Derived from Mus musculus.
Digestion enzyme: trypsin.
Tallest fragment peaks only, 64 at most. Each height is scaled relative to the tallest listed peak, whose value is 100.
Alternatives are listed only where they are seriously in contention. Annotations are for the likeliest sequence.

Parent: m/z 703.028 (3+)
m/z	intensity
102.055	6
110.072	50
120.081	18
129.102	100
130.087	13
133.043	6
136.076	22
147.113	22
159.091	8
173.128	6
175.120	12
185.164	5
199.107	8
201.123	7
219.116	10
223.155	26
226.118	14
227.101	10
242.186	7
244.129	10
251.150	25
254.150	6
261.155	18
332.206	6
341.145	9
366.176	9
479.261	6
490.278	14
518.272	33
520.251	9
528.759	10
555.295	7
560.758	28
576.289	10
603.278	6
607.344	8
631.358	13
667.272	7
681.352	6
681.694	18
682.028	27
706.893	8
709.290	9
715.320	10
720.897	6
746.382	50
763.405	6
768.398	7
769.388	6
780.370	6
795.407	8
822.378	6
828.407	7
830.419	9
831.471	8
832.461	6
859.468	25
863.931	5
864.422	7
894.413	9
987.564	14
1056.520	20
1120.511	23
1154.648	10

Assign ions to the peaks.
102.055 [immonium E] | 110.072 [immonium H] | 129.102 [y1-H2O] | 130.087 [y1-NH3] | 133.043 [immonium C(cam)] | 147.113 [y1] | 199.107 [int. PE-CO] | 223.155 [int. HL-CO] | 227.101 [int. PE] | 242.186 [int. LK] | 244.129 [y2-NH3] | 251.150 [int. HL] | 254.150 [a3] | 261.155 [y2] | 341.145 [int. PEN] | 366.176 [int. HLD] | 479.261 [int. HLDL] | 490.278 [a5] | 518.272 [b5] | 520.251 [y4] | 528.759 [y9-CH4SO(2+)] | 560.758 [y9(2+)] | 631.358 [b6] | 681.352 [y11(2+)] | 681.694 [p-CH4SO(3+)] | 682.028 [p-CH4SO(3+) 13C] | 720.897 [b13(2+)] | 746.382 [b7] | 763.405 [y13-CH4SO(2+)] | 780.370 [y6] | 795.407 [y13(2+)] | 830.419 [y7-CH4SO] | 831.471 [a8] | 859.468 [b8] | 863.931 [y14(2+)] | 894.413 [y7] | 987.564 [b9] | 1056.520 [y9-CH4SO] | 1120.511 [y9]

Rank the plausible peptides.
(-17.03)-QGIVHLDLKPENIM(+15.99)C(+57.02)VNK (prob. 99%)